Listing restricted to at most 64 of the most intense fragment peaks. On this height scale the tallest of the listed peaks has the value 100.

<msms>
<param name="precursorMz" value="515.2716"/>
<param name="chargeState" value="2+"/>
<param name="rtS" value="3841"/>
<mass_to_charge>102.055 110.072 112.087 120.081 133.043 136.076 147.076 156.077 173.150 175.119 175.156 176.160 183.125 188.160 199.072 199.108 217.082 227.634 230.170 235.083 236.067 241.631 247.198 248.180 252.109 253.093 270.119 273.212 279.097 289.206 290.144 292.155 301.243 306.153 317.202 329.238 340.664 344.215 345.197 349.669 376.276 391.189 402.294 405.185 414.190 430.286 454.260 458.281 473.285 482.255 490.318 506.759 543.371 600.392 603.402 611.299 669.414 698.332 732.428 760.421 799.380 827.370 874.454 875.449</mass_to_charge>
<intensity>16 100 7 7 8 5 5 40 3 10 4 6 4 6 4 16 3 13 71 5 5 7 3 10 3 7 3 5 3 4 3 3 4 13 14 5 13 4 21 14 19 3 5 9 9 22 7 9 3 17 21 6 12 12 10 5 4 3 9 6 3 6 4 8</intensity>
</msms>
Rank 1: (+229.16)-SLLGC(+57.02)NH
Confidence: 99%
Other contenders: -
Molecular formula: C40[13C]4H73N12[15N]O13S
Theoretical neutral mass: 1028.5276 Da
Error: +1.0 ppm
Share of listed intensity explained: 47%
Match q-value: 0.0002
From protein: Hemopexin (HPX, A0A8C0T7L3)
Location: 452-458
Interpreted peaks: 110.072 is imm. H; 133.043 is imm. C(cam); 156.077 is y1; 230.170 is tag ion; 252.109 is y2-H2O; 253.093 is y2-NH3; 270.119 is y2; 289.206 is a1; 317.202 is b1; 402.294 is a2; 430.286 is b2; 506.759 is precursor-NH3^2+; 543.371 is b3; 600.392 is b4; 732.428 is a5; 760.421 is b5

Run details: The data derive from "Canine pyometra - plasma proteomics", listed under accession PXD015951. Sample origin: Canis lupus familiaris. Sample conditions: material: blood plasma. Digested with trypsin. MS used: Q Exactive Plus.